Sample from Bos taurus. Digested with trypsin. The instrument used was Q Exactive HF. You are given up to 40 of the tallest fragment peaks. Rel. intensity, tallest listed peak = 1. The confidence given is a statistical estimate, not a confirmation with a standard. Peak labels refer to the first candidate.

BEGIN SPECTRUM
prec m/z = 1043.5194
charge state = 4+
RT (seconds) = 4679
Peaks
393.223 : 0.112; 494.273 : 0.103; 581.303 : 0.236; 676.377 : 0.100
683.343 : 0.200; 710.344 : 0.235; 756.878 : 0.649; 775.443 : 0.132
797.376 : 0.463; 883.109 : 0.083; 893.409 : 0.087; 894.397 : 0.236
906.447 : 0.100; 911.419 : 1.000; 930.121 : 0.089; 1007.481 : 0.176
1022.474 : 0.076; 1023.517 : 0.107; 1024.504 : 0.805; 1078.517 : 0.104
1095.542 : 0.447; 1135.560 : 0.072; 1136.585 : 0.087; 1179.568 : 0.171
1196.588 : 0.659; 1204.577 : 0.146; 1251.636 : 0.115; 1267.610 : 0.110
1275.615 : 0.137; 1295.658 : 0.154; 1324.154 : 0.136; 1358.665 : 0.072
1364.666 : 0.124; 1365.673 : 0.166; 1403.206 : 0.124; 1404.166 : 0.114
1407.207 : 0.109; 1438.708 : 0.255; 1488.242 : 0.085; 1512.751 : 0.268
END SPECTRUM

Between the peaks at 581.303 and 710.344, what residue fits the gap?
For a gap of 129.041, the match is glutamate (E), with residue mass 129.043.

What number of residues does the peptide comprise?
A total of 39 residues.

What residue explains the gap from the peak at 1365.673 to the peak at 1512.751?
The two peaks differ by 147.078; this matches phenylalanine (F), residue mass 147.068.

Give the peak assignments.
911.419 → y8
1024.504 → y9
1196.588 → y11
756.878 → b14(2+)
797.376 → y7
1095.542 → y10
1512.751 → b14
1438.708 → b27(2+)
894.397 → y8-NH3
581.303 → y5
710.344 → y6
683.343 → b13(2+)
1007.481 → y9-NH3
1179.568 → y11-NH3
1365.673 → b13
1295.658 → y12
1324.154 → b24(2+)
775.443 → b8
1251.636 → b12
393.223 → y3
1267.610 → b23(2+)
1023.517 → b10
1078.517 → y10-NH3
494.273 → y4
676.377 → b7
893.409 → y8-H2O
1488.242 → b28(2+)
883.109 → b24(3+)
1358.665 → b25-H2O(2+)

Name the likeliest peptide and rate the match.
AALPSHVVTM[+15.9949]LDNFPTNLHPM[+15.9949]SQLSAAVTALNSESTFAR (0.99)

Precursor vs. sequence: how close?
A theoretical m/z of 1043.5201 puts the error at -0.7 ppm.

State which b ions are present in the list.
b7, b8, b10, b12, b13, b14, b23, b24, b27 and b28.

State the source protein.
Citrate synthase, mitochondrial (CS, Q29RK1), residues 145 to 183.